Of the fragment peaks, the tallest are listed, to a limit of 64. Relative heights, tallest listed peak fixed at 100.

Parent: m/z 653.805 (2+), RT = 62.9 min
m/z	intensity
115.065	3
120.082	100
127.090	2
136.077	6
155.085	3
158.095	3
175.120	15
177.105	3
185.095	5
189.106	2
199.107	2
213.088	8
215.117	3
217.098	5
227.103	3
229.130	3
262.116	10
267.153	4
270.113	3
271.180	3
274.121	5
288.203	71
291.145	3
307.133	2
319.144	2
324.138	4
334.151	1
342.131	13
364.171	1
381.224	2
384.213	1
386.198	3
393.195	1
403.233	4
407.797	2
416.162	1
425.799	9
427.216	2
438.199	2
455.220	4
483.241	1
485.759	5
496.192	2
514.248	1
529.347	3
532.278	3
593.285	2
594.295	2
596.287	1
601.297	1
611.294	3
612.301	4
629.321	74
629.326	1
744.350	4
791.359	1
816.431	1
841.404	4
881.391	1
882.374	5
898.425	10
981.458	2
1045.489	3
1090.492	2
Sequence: GGFFGPDPEDIR, probability 0.99
Formula: C59H83N15O19
Calculated monoisotopic mass: 1305.5990 Da
Explained intensity: 58%
Bond coverage: 9 of 11
Measured neutral mass: 1305.595 Da
Annotated peaks:
  120.082 Imm-F
  158.095 y1-NH3+
  175.120 y1+
  199.107 internal PE-CO
  213.088 internal PD
  227.103 internal PE
  262.116 b3+
  271.180 y2-NH3+
  288.203 y2+
  342.131 internal DPE
  364.171 y6-NH3++
  386.198 y3-NH3+
  403.233 y3+
  514.248 y9-H2O++
  532.278 y4+
  612.301 y5-NH3+
  629.326 y5+
  744.350 y6+
  841.404 y7+
  881.391 y8-NH3+
  898.425 y8+
  1045.489 y9+

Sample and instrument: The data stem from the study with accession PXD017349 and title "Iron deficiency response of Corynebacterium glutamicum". Sample source (organism): Corynebacterium glutamicum ATCC 13032. The sample: strain: ATCC 13032; genotype: wild type; material: cells; medium: glucose minimal medium; time: late exponential phase; treatment: regular iron; dose: 36 µM iron. Protease: trypsin. Which instrument? TripleTOF 6600.